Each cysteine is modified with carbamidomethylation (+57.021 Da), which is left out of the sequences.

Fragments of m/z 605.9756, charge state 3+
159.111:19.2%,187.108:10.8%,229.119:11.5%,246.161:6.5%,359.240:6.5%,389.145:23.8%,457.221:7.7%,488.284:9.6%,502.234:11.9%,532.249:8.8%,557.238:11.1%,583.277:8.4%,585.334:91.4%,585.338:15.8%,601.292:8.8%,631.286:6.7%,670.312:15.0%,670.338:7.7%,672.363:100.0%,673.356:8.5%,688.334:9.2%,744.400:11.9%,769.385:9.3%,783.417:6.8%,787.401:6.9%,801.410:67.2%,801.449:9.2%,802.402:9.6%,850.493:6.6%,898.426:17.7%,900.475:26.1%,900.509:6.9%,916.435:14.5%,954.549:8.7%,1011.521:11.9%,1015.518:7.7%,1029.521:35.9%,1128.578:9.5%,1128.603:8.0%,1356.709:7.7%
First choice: SVSWDLVEVESPELAR
Assignment confidence: very strong, 99%
Chemical formula: C80H126N20O28
Precursor error: -0.0 ppm
Matched intensity: 78%
Bond coverage: 10 of 15
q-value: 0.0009
Precursor neutral mass: 1814.905 Da
Order not shown by the fragments: S1-V2, S3-W4, D5-L6, L14-R16
What each peak is:
159.111:19.2% a2,187.108:10.8% b2,229.119:11.5% internal DL,246.161:6.5% n/a,359.240:6.5% y3,389.145:23.8% internal SWD,457.221:7.7% n/a,488.284:9.6% y4,502.234:11.9% n/a,532.249:8.8% n/a,557.238:11.1% b5-H2O,583.277:8.4% n/a,585.334:91.4% y5,585.338:15.8% n/a,601.292:8.8% n/a,631.286:6.7% n/a,670.312:15.0% b6-H2O,670.338:7.7% y12-NH3++,672.363:100.0% y6,673.356:8.5% n/a,688.334:9.2% b6,744.400:11.9% n/a,769.385:9.3% b7-H2O,783.417:6.8% n/a,787.401:6.9% b7,801.410:67.2% y7,801.449:9.2% n/a,802.402:9.6% n/a,850.493:6.6% n/a,898.426:17.7% b8-H2O,900.475:26.1% y8,900.509:6.9% n/a,916.435:14.5% b8,954.549:8.7% n/a,1011.521:11.9% y9-H2O,1015.518:7.7% b9,1029.521:35.9% y9,1128.578:9.5% y10,1128.603:8.0% n/a,1356.709:7.7% y12

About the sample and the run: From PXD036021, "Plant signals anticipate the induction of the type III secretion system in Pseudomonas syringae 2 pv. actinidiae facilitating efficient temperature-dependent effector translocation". The biological material was derived from Pseudomonas syringae. Enzymatic digestion was performed using trypsin. Acquisition instrument: TripleTOF 5600.